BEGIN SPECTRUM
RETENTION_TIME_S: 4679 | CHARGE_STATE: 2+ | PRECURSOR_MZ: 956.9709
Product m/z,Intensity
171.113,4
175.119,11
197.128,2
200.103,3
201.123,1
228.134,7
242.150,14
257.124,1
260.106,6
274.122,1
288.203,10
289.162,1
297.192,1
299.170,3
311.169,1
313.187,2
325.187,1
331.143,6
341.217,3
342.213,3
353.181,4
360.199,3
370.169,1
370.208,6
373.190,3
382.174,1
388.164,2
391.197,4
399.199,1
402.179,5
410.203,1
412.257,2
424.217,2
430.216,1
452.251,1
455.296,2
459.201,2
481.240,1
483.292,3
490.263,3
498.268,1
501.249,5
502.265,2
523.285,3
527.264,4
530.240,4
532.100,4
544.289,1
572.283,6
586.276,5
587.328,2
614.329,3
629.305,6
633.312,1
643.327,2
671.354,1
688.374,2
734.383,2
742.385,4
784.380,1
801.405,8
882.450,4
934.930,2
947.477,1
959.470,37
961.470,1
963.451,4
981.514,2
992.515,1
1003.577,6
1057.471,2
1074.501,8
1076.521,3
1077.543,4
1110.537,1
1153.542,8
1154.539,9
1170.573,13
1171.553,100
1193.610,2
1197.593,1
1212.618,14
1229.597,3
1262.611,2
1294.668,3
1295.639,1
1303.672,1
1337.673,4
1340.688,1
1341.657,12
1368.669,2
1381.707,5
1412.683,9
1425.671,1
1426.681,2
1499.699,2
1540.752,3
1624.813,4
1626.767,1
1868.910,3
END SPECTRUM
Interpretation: VAAMQAGIPN(deam)GTPAMNVNR
Estimated confidence: 99%
Not ruled out: none
PTMs: deamidation on N10
Matched intensity: 61%
Cleavages seen: 13 of 18
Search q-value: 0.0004
Observed mass: 1911.927 Da
Annotation:
b2 171.113
y1 175.119
internal QA 200.103
b3 242.150
internal QAG 257.124
internal MQ 260.106
internal AAM 274.122
y2 289.162
internal AMQ 331.143
internal QAGI 370.208
b4 373.190
internal MQAG 388.164
internal AAMQ 402.179
internal MNVN 459.201
b5 501.249
a6 544.289
b6 572.283
y11++ 586.276
b7 629.305
y5 633.312
b8 742.385
y7-NH3 784.380
y7 801.405
y9 959.470
y10-NH3 1057.471
y10 1074.501
y11-H2O 1153.542
y11-NH3 1154.539
y11 1171.553
b14-H2O 1262.611
y13 1341.657
y14 1412.683
y15 1540.752

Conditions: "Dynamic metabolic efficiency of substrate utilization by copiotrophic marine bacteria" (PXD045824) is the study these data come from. The study covers Alteromonas macleodii and Ruegeria pomeroyi DSS-3. Protein extracts, tryptic digest; trap and C18 Reprosil-Gold nanoLC column, 190 min formic acid/acetonitrile gradient; Orbitrap Fusion, orbitrap MS1 at 240000 resolution, data-dependent ion-trap MS/MS, label-free. Sample conditions: strain: DSS-3; material: cells; medium: acetate. The protease used was trypsin. The instrument was Orbitrap Fusion.